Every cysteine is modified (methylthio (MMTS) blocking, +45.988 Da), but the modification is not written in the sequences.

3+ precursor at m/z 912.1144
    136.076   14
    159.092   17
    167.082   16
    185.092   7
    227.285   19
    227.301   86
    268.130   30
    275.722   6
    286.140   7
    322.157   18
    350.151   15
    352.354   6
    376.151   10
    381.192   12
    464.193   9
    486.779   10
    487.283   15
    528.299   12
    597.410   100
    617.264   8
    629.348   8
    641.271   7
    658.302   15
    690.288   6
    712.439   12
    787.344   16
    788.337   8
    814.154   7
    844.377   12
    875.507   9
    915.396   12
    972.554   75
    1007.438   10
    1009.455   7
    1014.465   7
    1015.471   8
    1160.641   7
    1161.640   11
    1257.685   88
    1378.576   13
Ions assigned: imm(Y) 136.076, imm(W) 159.092, internal PS-H2O 167.082, internal PS 185.092, internal PST-H2O 268.130, internal PST 286.140, a2 322.157, b2 350.151, internal PYD 376.151, internal PPW 381.192, b3 464.193, y8²⁺ 486.779, y9-H2O²⁺ 528.299, y5 597.410, y11²⁺ 629.348, b5-NH3 641.271, b5 658.302, internal PWYNE 690.288, y6 712.439, internal PPWYNE 787.344, b6 844.377, y7 875.507, y8 972.554, b7 1007.438, y10 1160.641, y11 1257.685, b10 1378.576
Sequence: WYNPPWYNEQVPSTPYDPLVLR 99%
Formula: C131H180N30O35
Theoretical neutral mass: 2733.3227 Da
Share of listed intensity explained: 74%
Backbone bonds with an ion: 12 of 21
Stretches of unproven order: W1-Y2, N8-Q10, S13-T14, P18-R22

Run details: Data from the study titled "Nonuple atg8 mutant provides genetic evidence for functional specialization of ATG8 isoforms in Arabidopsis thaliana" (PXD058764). Organism(s): Arabidopsis thaliana. Proteins were subjected to digestion with trypsin. Spectra were acquired by HCD fragmentation; the instrument was Orbitrap Exploris 480.